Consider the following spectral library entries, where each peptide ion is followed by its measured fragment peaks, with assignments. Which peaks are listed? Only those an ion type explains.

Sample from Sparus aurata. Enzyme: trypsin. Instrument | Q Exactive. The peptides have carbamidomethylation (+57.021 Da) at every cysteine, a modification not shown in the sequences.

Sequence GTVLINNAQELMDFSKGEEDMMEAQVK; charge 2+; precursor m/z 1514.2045
229.091 19 int(NN)
240.132 75 b3-H2O
246.179 27 y2
258.142 80 b3
329.144 22 int(AQE)
343.232 23 a4
356.228 19 y3-H2O
357.209 27 y3-NH3
371.226 100 b4
374.238 18 y3
445.273 87 y4
466.301 18 b5-H2O
484.312 28 b5
574.317 41 y5
705.353 28 y6
836.394 70 y7
1040.528 26 b10
1080.465 25 y9
1215.514 20 y21^2+
1266.523 88 y11
1272.542 21 y22^2+
1273.046 57 y22^2+ isotope
1329.083 29 y23^2+
1481.666 30 y13
1505.188 22 p-H2O^2+
1505.697 77 p-NH3^2+
1628.707 92 y14
1743.738 53 y15
1818.913 18 b17
1874.773 43 y16
1947.965 23 b18
1987.854 39 y17
2116.909 37 y18
2227.933 41 y19-NH3
2430.033 38 y21
2527.057 23 y22-NH3
Estimated confidence: confident, 99%

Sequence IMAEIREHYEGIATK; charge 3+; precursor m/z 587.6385
129.102 58 y1-H2O
130.086 28 y1-NH3
136.075 42 Imm-Y
145.096 10 int(AT-CO)
147.112 53 y1
173.091 19 int(AT)
215.138 55 int(EI-CO)
217.136 90 a2
243.133 17 int(EI)
245.130 21 b2
248.159 33 y2
265.117 28 int(YE-CO)
286.174 8 int(IAT)
293.111 14 int(YE)
319.196 24 y3
445.209 8 b4
489.301 12 y5
618.341 9 y6
658.848 26 y11^2+
665.312 17 b11^2+
723.370 11 y12^2+
749.881 8 y13-H2O^2+
758.887 100 y13^2+
815.398 9 y14-H2O^2+
824.407 62 y14^2+
Estimated confidence: confident, 99%

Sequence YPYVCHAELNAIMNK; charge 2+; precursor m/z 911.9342
129.102 100 y1-H2O
130.086 29 y1-NH3
136.076 93 Imm-Y
147.113 39 y1
233.128 52 a2
243.146 14 y2-H2O
244.129 34 y2-NH3
246.090 13 int(MN)
261.124 83 b2
261.156 100 y2
298.097 16 int(CH)
360.192 35 int(PYV)
375.170 22 y3-NH3
392.196 95 y3
424.187 59 b3
495.260 34 a4
505.281 29 y4
523.256 28 b4
624.280 36 b10^2+
659.797 48 b11^2+
683.284 12 b5
690.360 20 y6
781.880 17 y13^2+
803.445 30 y7
830.402 15 y14^2+
830.905 26 y14^2+ isotope
891.387 12 b7
903.422 13 p-NH3^2+
932.485 17 y8
1003.521 26 y9
1020.427 20 b8
1105.509 15 a9
1133.512 13 b9
1134.512 14 b9 isotope
1140.582 21 y10
1247.553 34 b10
1300.613 49 y11
1318.587 69 b11
1399.670 26 y12
1431.670 40 b12
1562.716 34 b13
Estimated confidence: confident, 99%